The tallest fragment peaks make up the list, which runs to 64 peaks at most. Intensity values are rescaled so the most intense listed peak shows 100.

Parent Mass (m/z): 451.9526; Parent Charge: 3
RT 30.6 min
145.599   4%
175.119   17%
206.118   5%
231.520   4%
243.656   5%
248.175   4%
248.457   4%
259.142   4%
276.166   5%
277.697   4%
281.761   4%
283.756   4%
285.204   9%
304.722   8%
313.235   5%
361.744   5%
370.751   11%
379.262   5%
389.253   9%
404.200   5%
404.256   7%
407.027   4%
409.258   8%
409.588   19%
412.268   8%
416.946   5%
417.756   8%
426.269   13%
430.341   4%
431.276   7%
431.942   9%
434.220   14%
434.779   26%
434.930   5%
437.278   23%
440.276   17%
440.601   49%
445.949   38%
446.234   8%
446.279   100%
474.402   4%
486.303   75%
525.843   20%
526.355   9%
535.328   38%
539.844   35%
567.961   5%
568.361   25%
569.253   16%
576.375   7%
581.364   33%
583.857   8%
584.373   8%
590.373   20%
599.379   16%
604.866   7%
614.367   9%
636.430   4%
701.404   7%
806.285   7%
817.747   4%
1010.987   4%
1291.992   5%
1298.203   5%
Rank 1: KRIRVSQPLTR
Chance of being right: 99%
Mods: none
Backbone bonds with an ion: 9 of 10
Stretches of unproven order: I3-R4
Marked peaks:
- 175.119: y1
- 243.656: y4++
- 259.142: y2-NH3
- 276.166: y2
- 277.697: b4++
- 285.204: b2
- 361.744: b6-H2O++
- 370.751: b6++
- 389.253: y3
- 409.258: y10+++
- 426.269: b7-NH3++
- 434.779: b7++
- 445.949: parent-H2O+++
- 446.279: parent-NH3+++
- 486.303: y4
- 535.328: y9++
- 539.844: b9++
- 581.364: b10-H2O++
- 590.373: b10++
- 604.866: y10-NH3++
- 614.367: y5
- 636.430: b5-NH3
- 701.404: y6

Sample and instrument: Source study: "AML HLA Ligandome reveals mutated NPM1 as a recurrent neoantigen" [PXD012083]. Sample source (organism): Homo sapiens. The sample: material: peripheral blood mononuclear cells; clinical group: acute myeloid leukemia; extract: HLA-bound peptides (immunoprecipitation). Data were acquired on peptides that had not been treated with a protease. Fragmentation | CID.